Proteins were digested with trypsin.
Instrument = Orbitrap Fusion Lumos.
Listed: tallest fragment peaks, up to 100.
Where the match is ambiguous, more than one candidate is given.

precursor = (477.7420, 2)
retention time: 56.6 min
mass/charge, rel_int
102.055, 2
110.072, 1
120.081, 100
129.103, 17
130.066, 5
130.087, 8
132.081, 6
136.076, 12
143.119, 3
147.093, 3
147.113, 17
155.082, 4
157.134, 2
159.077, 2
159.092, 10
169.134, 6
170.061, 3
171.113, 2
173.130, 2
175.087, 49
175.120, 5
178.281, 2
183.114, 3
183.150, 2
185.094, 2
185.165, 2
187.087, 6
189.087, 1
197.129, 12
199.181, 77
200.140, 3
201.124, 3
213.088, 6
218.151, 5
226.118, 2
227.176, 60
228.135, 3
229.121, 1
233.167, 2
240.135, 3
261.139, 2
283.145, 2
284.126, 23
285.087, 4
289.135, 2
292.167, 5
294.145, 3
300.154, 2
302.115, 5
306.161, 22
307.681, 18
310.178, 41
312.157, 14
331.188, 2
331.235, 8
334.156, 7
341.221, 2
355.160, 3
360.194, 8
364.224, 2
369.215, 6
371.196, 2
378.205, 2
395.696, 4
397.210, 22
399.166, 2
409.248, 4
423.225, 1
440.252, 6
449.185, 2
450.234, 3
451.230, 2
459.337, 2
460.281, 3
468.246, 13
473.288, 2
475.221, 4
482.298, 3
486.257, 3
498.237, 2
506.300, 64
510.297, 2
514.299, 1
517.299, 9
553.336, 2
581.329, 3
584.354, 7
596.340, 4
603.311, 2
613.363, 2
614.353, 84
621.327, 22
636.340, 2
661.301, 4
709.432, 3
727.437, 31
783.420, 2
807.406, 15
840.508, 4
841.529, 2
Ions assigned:
mz,ion
147.113,y1 +K
310.178,y2 +Y
409.248,y3 +V
506.300,y4 +P
621.327,y5 +D
807.406,y6 +W
334.156,b2 +FW
449.185,b3 +D
129.103,y1-H2O
130.087,y1-NH3
292.167,y2-H2O
603.311,y5-H2O
395.696,y6-NH3^2+
306.161,a2
312.157,int. DPV
360.194,int. PVY
399.166,int. WDP
475.221,int. DPVY
498.237,int. WDPV
120.081,imm(F)
136.076,imm(Y)
159.092,imm(W)
Top hit: FWDPVYK, very high, 99%
PTMs: none | Calculated mass: 953.4647 Da | Error: +5.0 ppm | Matched intensity: 39% | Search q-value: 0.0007 | Neutral mass: 953.469 Da | Order not fixed by the main ion series: none